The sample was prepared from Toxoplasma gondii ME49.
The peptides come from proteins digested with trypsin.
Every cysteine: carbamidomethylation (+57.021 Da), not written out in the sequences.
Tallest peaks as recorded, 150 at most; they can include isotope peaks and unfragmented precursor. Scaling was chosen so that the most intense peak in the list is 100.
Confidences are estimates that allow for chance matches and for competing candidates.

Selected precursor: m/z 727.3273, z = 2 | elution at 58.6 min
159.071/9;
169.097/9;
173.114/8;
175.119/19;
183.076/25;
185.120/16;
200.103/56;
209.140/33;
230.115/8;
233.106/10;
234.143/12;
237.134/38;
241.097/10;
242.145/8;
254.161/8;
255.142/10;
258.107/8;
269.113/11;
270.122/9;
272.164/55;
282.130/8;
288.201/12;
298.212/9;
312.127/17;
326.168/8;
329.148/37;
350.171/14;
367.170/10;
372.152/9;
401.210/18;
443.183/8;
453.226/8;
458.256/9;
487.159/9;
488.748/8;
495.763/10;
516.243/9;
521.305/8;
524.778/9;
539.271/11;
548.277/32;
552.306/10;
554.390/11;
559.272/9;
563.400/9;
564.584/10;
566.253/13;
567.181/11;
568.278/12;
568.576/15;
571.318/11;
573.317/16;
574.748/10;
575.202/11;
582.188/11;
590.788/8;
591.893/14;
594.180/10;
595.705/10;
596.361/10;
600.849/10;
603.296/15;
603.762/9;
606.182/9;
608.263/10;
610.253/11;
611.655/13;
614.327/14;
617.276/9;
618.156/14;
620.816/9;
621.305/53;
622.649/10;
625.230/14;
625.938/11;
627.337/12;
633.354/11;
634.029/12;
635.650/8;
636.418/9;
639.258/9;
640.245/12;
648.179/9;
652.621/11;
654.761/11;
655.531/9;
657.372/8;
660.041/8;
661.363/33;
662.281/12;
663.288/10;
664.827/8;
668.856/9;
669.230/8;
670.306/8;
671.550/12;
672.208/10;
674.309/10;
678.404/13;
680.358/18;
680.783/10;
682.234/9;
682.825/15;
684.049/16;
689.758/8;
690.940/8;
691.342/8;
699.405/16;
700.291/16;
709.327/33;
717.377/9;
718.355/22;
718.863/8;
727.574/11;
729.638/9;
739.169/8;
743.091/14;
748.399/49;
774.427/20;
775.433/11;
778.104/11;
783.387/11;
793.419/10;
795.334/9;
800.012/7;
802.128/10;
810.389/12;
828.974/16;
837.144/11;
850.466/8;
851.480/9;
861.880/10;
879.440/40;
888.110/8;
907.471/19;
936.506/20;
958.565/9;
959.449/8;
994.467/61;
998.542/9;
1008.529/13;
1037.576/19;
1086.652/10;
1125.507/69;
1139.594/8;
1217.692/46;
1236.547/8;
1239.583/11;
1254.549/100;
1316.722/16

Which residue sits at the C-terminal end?
R, that is, arginine.

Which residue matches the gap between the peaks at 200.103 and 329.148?
That is a gap of 129.045, so it matches glutamate (E) (residue mass 129.043).

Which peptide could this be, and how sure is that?
AQEMDMSLFEPR - 99%

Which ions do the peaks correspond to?
1254.549 y10, 1125.507 y9, 994.467 y8, 200.103 b2, 748.399 y6, 879.440 y7, 329.148 b3, 661.363 y5, 183.076 b2-NH3, 175.119 y1, 401.210 y3, 255.142 y2-NH3, 254.161 y2-H2O, 1236.547 y10-H2O